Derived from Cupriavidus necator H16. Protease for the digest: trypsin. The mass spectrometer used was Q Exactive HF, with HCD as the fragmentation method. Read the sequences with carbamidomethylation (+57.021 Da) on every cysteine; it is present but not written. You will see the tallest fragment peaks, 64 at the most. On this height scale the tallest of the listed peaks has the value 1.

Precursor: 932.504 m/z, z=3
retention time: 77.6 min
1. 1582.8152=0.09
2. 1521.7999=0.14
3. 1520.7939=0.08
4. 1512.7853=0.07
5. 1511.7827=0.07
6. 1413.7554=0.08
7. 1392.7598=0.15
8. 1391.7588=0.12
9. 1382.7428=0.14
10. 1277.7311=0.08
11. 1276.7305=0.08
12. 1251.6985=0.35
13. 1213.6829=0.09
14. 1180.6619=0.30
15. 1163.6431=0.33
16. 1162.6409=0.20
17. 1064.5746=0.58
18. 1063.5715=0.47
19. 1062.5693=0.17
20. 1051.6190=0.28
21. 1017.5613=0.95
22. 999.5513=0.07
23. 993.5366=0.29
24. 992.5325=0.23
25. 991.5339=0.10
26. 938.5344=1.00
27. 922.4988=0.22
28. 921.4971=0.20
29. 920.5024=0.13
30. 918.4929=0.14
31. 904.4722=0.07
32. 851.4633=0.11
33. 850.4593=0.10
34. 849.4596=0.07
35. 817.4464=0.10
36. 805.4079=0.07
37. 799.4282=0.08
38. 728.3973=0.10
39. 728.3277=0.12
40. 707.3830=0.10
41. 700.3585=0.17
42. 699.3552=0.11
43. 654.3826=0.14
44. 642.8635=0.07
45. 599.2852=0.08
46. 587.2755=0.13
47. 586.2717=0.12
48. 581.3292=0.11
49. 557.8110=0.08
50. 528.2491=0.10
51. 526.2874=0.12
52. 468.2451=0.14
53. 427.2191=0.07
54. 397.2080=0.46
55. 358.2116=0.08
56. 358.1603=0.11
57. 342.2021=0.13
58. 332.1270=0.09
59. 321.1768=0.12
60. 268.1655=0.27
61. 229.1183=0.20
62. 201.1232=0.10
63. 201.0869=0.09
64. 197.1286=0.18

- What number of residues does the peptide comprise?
  Peptide length = 25 residues.

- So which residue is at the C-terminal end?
  Lysine [K].

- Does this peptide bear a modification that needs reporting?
  No.

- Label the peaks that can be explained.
  y_3 (321.1768) | y_4 (468.2451) | y_5 (581.3292) | y_6 (728.3973) | y_8 (938.5344) | y_9 (1051.6190) | y_10 (1180.6619) | y_11 (1251.6985) | y_12 (1382.7428) | y_13 (1511.7827) | y_14 (1582.8152) | b_2 (201.1232) | b_7 (805.4079) | b_8 (918.4929) | b_9 (1017.5613) | b_10^2 (557.8110) | b_11 (1213.6829) | b_12^2 (642.8635) | b_13 (1413.7554) | b_13^2 (707.3830) | y_10-H2O (1162.6409) | y_10-NH3 (1163.6431) | b_9-H2O (999.5513) | int VP (197.1286) | int AE (201.0869) | int DL (229.1183) | int PVA (268.1655) | int AEM (332.1270) | int PLF (358.2116) | int PVAE (397.2080) | int PTDL (427.2191) | int PTDLV (526.2874) | int PVAEM (528.2491) | int PVAEMA (599.2852) | y_13 M+1 (1512.7853)

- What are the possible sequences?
  1) LSYKPTDLVPVAEMAELPLFLFSSK | 99%

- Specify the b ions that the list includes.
  b2, b7, b8, b9, b10, b11, b12 and b13.

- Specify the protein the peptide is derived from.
  Probable extra-cytoplasmic solute receptor (H16_B1078, Q0K2A5), residues 118 to 142 (shared; other genes: 1).

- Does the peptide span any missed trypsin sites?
  No missed sites.

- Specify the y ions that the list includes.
  y3, y4, y5, y6, y8, y9, y10, y11, y12, y13 and y14.